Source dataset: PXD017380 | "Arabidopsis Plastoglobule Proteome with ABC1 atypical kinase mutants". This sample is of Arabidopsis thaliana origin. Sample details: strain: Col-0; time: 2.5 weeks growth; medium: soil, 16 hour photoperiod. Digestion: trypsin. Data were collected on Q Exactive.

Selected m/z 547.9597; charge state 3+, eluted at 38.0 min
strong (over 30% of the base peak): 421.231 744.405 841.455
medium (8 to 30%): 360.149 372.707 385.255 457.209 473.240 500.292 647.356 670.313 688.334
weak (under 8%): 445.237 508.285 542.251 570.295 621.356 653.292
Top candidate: TSGNLSQIPPFDIPR
How sure: secure, 99%
Alternatives: none
PTMs: none; Formula: C73H116N20O23; Theoretical neutral mass: 1640.8522 Da; Error: +3.1 ppm; Explained intensity: 94%; Bond coverage: 8 of 14; Neutral mass: 1640.857 Da
Interpreted peaks: 385.255 (y(3)), 500.292 (y(4)), 647.356 (y(5)), 744.405 (y(6)), 372.707 (y(6)++), 841.455 (y(7)), 421.231 (y(7)++), 360.149 (b(4)), 473.240 (b(5)), 688.334 (b(7)), 542.251 (b(6)-H2O), 670.313 (b(7)-H2O), 457.209 (int PPFD), 570.295 (int PPFDI)